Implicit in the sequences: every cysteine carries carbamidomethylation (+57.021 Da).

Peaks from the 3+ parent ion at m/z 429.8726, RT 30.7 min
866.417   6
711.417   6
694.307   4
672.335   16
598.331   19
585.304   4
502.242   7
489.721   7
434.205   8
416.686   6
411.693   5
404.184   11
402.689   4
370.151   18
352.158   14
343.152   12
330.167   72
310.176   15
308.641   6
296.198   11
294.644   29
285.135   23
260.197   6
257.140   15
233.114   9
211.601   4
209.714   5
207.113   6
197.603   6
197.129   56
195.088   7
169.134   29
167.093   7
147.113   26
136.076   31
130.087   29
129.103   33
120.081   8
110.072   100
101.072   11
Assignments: 147.11 (y1+) | 310.18 (y2+) | 585.30 (y4+) | 672.34 (y5+) | 866.42 (y7+) | 502.24 (y8++) | 285.14 (b2+) | 211.60 (b3++) | 308.64 (b5++) | 352.16 (b6++) | 489.72 (b8++) | 129.10 (y1-H2O+) | 130.09 (y1-NH3+) | 404.18 (b3-H2O+) | 343.15 (b6-H2O++) | 416.69 (b7-H2O++) | 257.14 (a2+) | 167.09 (int(HG-CO)) | 195.09 (int(HG)) | 101.07 (immonium Q) | 110.07 (immonium H) | 120.08 (immonium F) | 136.08 (immonium Y)
Proposed peptide: HFHGHSFQYK (0.99)
PTMs: none | Calculated monoisotopic mass: 1286.5945 Da | Mass error: +1.1 ppm | Intensity explained: 57% | Bond coverage: 6 of 9 | Stretches of unproven order: H1-F2, G4-H5, F7-Q8

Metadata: Origin (species): Homo sapiens. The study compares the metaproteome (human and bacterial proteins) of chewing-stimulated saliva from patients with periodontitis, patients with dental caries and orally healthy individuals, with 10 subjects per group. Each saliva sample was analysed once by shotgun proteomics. Conditions of this sample: material: stimulated saliva; extract: LysC and trypsin digest; method: nano-LC C18 reversed phase, Q Exactive HF, top12 DDA HCD. The peptide ions were fragmented by HCD.